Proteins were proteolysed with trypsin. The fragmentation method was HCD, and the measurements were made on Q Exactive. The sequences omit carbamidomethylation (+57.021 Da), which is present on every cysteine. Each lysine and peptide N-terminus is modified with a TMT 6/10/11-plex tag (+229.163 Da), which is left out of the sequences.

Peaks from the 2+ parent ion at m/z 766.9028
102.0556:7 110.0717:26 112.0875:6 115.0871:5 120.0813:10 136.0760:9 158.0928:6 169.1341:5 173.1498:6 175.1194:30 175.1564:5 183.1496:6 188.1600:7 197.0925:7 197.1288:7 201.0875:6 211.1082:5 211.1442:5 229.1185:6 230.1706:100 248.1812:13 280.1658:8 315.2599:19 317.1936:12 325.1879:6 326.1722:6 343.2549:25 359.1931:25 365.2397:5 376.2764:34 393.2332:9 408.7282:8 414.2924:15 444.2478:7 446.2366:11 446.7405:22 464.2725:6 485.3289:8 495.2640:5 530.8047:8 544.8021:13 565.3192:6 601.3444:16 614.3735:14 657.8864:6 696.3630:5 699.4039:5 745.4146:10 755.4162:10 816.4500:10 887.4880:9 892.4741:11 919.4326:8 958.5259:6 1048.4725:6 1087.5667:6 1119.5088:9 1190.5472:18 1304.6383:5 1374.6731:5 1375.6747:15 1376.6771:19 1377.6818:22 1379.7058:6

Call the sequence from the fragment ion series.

At charge 2+, a precursor m/z of 766.9028 gives a neutral mass of 1531.791 Da.

The y-ion series, read from the C-terminus, with a start of 19.018 (water plus a proton):
y1 175.1194: +156.1016 = R
y3 317.1936: +142.0742 = perhaps A + A
y4 446.2366: +129.0430 = E
y? 919.4326: +473.1960 = a gap, left open
y? 1048.4725: +129.0399 = E
y? 1119.5088: +71.0363 = A
y? 1190.5472: +71.0384 = A
Interval from the last y ion to the full peptide (MH+): 342.25 = L/I with the terminal +229.16

b ladder, starting at 1.007 for a proton, read from the N-terminus:
b1 343.2549: +342.2476 = L/I with the terminal +229.16
b2 414.2924: +71.0375 = A
b3 485.3289: +71.0365 = A
b4 614.3735: +129.0446 = E
b5 745.4146: +131.0411 = M
b6 816.4500: +71.0354 = A
b7 887.4880: +71.0380 = A
b8 958.5259: +71.0379 = A
b9 1087.5667: +129.0408 = E

Together the steps give LAAEMAAAEE[gap 142.0742]R, with each open stretch written as its mass. I and L are not distinguished.

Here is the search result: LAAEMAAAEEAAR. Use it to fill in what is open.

- AA: calculated 142.074, observed 142.0742
Peptide mass: 1531.787 Da (calculated).

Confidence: confident, 99%
Fragment matches:
102.0556 imm. E
112.0875 imm. R-NH3
158.0928 y1-NH3
175.1194 y1
230.1706 whole tag
315.2599 a1
317.1936 y3
343.2549 b1
414.2924 b2
446.2366 y4
485.3289 b3
614.3735 b4
745.4146 b5
816.4500 b6
887.4880 b7
919.4326 y9
958.5259 b8
1048.4725 y10
1087.5667 b9
1119.5088 y11
1190.5472 y12